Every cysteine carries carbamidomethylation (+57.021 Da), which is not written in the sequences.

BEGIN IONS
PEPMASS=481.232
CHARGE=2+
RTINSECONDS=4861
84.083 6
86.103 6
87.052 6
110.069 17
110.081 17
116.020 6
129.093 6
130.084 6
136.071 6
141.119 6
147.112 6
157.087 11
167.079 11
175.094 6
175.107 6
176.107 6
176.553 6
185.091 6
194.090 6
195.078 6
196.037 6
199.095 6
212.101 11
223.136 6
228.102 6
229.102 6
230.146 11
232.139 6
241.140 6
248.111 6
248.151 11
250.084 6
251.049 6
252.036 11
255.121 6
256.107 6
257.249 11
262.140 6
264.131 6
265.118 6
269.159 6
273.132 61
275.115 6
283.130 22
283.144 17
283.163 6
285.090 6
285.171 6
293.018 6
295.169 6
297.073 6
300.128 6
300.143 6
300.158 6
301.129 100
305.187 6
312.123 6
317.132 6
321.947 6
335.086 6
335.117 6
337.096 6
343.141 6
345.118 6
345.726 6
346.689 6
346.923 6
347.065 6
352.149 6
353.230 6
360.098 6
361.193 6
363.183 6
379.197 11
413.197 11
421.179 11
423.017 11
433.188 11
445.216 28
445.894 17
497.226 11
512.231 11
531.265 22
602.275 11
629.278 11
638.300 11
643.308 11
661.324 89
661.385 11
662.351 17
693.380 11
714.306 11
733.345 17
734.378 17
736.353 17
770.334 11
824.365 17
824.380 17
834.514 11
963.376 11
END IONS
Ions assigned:
87.052  imm(N)
110.069  imm(H)
130.084  y1-NH3
147.112  y1
230.146  y2-H2O
248.111  b4-NH3++
248.151  y2
273.132  a2
283.130  b2-H2O
301.129  b2
361.193  y3-H2O
379.197  y3
512.231  b4
643.308  y6-H2O
661.324  y6
714.306  b6
824.380  y7
Ranked matches: {"HYPNAMTK": "high, 99%"}
Modifications: none
Elemental formula: C42H64N12O12S
Theoretical neutral mass: 960.4487 Da
Share of listed intensity explained: 37%

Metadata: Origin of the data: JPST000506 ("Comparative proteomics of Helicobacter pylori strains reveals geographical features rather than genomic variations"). The peptides result from digestion with trypsin.